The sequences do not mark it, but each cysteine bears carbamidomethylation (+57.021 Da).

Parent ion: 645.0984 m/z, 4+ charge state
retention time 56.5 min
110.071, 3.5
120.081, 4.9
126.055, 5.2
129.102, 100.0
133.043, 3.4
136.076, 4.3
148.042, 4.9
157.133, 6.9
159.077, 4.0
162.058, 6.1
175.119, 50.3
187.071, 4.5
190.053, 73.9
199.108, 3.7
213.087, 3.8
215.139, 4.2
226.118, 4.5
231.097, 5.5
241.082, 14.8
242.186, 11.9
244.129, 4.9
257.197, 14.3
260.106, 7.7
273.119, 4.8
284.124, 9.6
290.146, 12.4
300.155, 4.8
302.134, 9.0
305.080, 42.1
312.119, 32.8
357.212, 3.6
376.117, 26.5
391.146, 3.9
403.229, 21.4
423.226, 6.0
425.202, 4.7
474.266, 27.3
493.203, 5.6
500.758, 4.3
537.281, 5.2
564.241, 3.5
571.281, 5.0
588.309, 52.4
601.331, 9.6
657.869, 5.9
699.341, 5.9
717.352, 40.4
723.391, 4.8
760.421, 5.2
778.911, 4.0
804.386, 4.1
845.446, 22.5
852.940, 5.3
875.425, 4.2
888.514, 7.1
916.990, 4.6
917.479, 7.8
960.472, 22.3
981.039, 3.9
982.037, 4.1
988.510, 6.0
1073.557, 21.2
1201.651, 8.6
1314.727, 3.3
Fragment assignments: internal-DA-28 = 159.08; a1 = 162.06; y1 = 175.12; internal-DA = 187.07; b1 = 190.05; b2-64 = 241.08; internal-IK = 242.19; internal-DK = 244.13; internal-KK = 257.20; internal-MQ = 260.11; y2-17 = 273.12; y2 = 290.15; internal-DAI = 300.16; b2 = 305.08; b3-64 = 312.12; internal-KLD = 357.21; b3 = 376.12; internal-MQM = 391.15; y3 = 403.23; y7(2+) = 423.23; b4-64 = 425.20; y4 = 474.27; y9(2+) = 537.28; y5-17 = 571.28; y5 = 588.31; y10(2+) = 601.33; y11(2+) = 657.87; y6-18 = 699.34; y6 = 717.35; y12(2+) = 723.39; y13-17(2+) = 778.91; y7 = 845.45; y14(2+) = 852.94; y15(2+) = 916.99; y8 = 960.47; y16(2+) = 981.04; y9 = 1073.56; y10 = 1201.65; y11 = 1314.73
Peptide call: (ac)-M(ox)DAIKKKMQMLKLDKENALDR, probability 0.50; else (ac)-M(ox)DAIKKKMQMLKLDKENAIDR, probability 0.50
Observed mass: 2576.364 Da

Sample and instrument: Material from Homo sapiens was analysed. Experimental condition: clinical group: histologically normal; time: adult; material: rectum; extract: basic reversed-phase peptide fractionation; method: basic reversed-phase fractionation, LTQ Orbitrap Elite; fraction: 07. Proteolytic enzyme: trypsin. Ion dissociation was performed by HCD.